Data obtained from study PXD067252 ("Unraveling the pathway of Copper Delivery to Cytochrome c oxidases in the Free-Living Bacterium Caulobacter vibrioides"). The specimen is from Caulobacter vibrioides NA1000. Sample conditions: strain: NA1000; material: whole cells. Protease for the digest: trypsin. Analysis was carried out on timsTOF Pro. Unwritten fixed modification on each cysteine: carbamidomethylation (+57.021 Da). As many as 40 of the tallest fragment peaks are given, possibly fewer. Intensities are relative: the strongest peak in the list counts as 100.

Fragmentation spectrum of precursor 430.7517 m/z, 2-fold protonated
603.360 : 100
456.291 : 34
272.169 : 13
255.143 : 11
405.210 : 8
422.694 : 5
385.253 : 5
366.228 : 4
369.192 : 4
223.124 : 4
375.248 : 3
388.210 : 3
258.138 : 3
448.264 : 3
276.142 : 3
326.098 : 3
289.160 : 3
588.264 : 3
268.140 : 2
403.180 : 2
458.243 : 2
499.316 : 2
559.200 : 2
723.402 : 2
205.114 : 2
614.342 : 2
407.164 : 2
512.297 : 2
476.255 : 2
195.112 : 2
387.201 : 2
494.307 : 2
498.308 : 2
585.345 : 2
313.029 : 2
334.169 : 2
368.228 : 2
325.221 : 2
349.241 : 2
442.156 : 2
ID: EKFAIPR, 0.99
Molecular formula: C40H65N11O10; Calculated monoisotopic mass: 859.4916 Da; Mass error: -3.2 ppm; Bonds covered: 5 of 6; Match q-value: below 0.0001; Species: Caulobacter vibrioides; Precursor neutral mass: 859.489 Da
What each peak is:
y2-NH3: 255.143
y2: 272.169
y6 2+: 366.228
y3-NH3: 368.228
y3: 385.253
b3-H2O: 387.201
b3: 405.210
y4: 456.291
b4-H2O: 458.243
b4: 476.255
y5: 603.360